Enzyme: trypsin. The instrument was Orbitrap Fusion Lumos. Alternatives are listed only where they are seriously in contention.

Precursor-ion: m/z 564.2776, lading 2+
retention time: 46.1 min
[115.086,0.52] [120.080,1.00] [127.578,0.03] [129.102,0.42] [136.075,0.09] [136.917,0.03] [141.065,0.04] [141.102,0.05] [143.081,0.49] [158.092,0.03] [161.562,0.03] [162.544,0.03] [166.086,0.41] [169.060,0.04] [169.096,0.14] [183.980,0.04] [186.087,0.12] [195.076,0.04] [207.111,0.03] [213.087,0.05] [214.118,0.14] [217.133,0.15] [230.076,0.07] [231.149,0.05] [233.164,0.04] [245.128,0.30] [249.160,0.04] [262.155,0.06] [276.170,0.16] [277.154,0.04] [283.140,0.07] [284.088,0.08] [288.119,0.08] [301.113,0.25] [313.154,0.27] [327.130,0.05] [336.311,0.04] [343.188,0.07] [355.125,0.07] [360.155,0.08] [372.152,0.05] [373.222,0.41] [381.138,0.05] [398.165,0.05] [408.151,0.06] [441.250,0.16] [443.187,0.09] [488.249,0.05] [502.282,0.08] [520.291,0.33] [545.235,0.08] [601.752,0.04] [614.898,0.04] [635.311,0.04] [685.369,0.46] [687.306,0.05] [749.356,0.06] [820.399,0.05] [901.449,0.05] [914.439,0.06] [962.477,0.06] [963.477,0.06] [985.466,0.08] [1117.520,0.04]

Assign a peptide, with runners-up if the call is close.
- AAANDPFKFF 0.99

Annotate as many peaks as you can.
{"y1": 166.086, "y2": 313.154, "y3": 441.250, "y5": 685.369, "y5^2+": 343.188, "y7": 914.439, "y8": 985.466, "b2": 143.081, "b3": 214.118, "b5": 443.187, "b7": 687.306, "b9": 962.477, "a2": 115.086, "int AN-CO": 158.092, "int AN": 186.087, "int DP": 213.087, "int PF-CO": 217.133, "int ND": 230.076, "int PF": 245.128, "int FK": 276.170, "int AND": 301.113, "int NDP": 327.130, "int DPF": 360.155, "int AAND": 372.152, "int PFK": 373.222, "int ANDP": 398.165, "int DPFK": 488.249, "int PFKF": 520.291, "immonium F": 120.080, "b9 M+1": 963.477}

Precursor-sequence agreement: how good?
Theory gives m/z 564.2796; the error is then -3.6 ppm.

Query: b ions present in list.
b2, b3, b5, b7 and b9.